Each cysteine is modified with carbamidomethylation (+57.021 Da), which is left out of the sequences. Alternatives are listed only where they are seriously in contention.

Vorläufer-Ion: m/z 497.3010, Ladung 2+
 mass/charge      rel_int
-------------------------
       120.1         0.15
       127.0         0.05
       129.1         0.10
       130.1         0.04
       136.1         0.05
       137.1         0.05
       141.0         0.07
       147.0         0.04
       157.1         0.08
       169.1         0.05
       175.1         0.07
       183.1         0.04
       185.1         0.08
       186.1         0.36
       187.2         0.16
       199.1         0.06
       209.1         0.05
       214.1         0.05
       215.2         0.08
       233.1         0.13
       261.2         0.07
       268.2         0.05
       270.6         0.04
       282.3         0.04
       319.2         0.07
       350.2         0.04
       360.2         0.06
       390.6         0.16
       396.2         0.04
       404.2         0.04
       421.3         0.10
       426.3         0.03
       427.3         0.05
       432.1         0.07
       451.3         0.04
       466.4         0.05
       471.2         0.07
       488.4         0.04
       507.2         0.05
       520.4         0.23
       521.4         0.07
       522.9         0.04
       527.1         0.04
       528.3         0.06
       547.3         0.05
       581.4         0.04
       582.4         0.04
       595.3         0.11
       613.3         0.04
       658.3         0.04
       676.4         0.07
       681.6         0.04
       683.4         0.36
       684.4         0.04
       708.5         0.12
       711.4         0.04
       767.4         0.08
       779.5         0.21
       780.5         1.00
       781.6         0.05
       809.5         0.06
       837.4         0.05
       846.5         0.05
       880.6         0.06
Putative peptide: TLAIELAPR(+10.01) (confidence 98%)
Modified residues: a heavy SILAC label on R9; Molecular formula: C38[13C]6H78N8[15N]4O13; Precursor error: -2.0 ppm; Matched intensity: 17%; Backbone bonds with an ion: 6 of 8; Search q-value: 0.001
Interpreted peaks:
- 779.5: y7
- 390.6: y7(2+)
- 708.5: y6
- 595.3: y5
- 215.2: b2
- 185.1: y1
- 809.5: b8
- 528.3: b5
- 466.4: y4
- 268.2: b3-18
- 282.3: y2

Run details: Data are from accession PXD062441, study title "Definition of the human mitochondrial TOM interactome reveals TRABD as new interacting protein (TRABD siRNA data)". Source species: Homo sapiens. SILAC-labelled HEK293 Flp-In T-REx cells, siRNA knockdown for 72 h, equal lysate amounts mixed, urea lysis, reduction/alkylation, tryptic in-solution digestion; Vanquish Neo UHPLC coupled to Orbitrap Ascend Tribrid. Recorded for this sample: strain: HEK293 Flp-In T-REx; material: whole cell lysate; medium: SILAC DMEM high glucose with 10% dialyzed FBS; time: 72 h after siRNA transfection; silac mix: TRABD siRNA versus non-targeting siRNA. Digestion was done with trypsin. Instrument: Orbitrap Ascend; fragmentation: HCD. Fragment tolerance: 0.5 m/z.